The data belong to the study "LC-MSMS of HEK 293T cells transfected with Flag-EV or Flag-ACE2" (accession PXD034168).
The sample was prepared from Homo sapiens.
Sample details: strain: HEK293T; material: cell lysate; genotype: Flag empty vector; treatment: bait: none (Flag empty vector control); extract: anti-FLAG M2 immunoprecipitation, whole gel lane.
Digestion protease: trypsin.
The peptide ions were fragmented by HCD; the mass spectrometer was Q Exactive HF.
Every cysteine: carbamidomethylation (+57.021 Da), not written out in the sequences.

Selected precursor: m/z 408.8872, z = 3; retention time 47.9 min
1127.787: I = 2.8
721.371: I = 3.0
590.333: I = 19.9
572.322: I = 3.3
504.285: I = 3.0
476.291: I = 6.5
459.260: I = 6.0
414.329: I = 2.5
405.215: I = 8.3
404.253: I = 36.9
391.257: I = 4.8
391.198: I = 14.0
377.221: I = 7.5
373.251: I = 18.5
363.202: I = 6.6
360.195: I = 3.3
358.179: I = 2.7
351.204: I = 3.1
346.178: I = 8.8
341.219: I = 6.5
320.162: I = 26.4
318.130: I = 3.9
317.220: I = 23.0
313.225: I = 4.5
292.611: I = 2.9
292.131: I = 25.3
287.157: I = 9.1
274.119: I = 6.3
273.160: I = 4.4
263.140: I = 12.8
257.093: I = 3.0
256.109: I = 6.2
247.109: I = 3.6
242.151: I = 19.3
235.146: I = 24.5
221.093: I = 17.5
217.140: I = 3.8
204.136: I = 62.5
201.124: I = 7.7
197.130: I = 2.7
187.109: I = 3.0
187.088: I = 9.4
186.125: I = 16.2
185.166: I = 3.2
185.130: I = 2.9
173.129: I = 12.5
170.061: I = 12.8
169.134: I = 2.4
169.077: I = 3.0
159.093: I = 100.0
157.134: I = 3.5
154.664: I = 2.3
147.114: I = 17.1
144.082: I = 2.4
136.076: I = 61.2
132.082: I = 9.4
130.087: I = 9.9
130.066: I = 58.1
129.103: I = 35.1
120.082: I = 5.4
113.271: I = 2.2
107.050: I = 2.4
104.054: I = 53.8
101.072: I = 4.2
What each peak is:
| m/z | ion |
|---|---|
| 104.054 | imm. M |
| 129.103 | y1-H2O |
| 130.087 | y1-NH3 |
| 136.076 | imm. Y |
| 147.114 | y1 |
| 157.134 | AL-CO internal |
| 159.093 | imm. W |
| 173.129 | SL-CO internal |
| 185.130 | AL internal |
| 186.125 | y2-H2O |
| 187.109 | y2-NH3 |
| 201.124 | SL internal |
| 204.136 | y2 |
| 221.093 | YG internal |
| 235.146 | a2 |
| 242.151 | GAL internal |
| 256.109 | WS-H2O internal |
| 263.140 | b2 |
| 274.119 | WS internal |
| 287.157 | y5-NH3++ |
| 292.131 | YGA internal |
| 317.220 | y3 |
| 318.130 | MW internal |
| 320.162 | b3 |
| 363.202 | a4 |
| 391.198 | b4 |
| 404.253 | y4 |
| 405.215 | YGAL internal |
| 476.291 | a5 |
| 504.285 | b5 |
| 572.322 | y5-H2O |
| 590.333 | y5 |
| 721.371 | y6 |
First choice: VYGALMWSLGK [99%]
Mods: none
Formula: C58H89N13O14S
Precursor error: +2.0 ppm
Backbone bonds with an ion: 9 of 10
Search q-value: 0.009
Neutral mass: 1223.640 Da
Order taken from the database: V1-Y2